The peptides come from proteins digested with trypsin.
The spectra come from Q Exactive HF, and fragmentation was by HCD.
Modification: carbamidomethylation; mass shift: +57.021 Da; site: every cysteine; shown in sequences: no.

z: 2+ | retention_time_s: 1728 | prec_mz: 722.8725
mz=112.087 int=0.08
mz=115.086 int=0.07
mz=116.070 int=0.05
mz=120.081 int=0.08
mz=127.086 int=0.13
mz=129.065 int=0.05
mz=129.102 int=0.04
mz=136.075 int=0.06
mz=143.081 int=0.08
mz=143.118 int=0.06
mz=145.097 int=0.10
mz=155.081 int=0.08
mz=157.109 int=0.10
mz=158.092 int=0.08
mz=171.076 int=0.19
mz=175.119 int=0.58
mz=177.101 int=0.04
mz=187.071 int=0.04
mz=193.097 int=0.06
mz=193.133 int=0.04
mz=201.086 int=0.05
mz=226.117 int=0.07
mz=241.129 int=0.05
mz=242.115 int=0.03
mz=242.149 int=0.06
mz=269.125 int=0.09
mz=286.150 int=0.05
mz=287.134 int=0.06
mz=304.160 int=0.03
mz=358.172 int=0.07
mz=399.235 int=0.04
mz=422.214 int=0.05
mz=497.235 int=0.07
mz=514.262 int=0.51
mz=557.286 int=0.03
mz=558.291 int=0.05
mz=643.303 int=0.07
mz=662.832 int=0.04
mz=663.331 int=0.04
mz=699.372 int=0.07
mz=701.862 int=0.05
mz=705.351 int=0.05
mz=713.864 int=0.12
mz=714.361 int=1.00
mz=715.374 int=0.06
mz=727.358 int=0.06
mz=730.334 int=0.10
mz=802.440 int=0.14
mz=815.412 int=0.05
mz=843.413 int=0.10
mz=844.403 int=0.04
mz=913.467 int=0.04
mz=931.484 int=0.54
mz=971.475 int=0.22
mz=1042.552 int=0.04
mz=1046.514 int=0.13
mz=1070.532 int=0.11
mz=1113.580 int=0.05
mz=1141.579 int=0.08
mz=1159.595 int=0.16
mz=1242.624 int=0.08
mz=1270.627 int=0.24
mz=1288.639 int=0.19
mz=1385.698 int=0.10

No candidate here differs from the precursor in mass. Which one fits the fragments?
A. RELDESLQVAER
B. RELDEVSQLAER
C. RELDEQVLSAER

RELDESLQVAER, listed as A. Totals of matched b and y ions: 17 for A, 14 for B and 14 for C.

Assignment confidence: 99%
Assignments:
  175.119 y1 +R
  304.160 y2 +E
  802.440 y7
  931.484 y8 +E
  1046.514 y9 +D
  1159.595 y10 +L
  1288.639 y11 +E
  286.150 b2 +RE
  399.235 b3 +L
  514.262 b4 +D
  643.303 b5 +E
  730.334 b6 +S
  843.413 b7 +L
  422.214 b7++
  971.475 b8 +Q
  1141.579 b10 +VA
  1270.627 b11 +E
  157.109 y1-H2O
  158.092 y1-NH3
  287.134 y2-NH3
  358.172 y3-NH3
  913.467 y8-H2O
  269.125 b2-NH3
  497.235 b4-NH3
  1242.624 a11
  713.864 precursor-H2O++
  714.361 precursor-NH3++
  201.086 int. AE
  242.149 int. LQ
  112.087 imm. R-NH3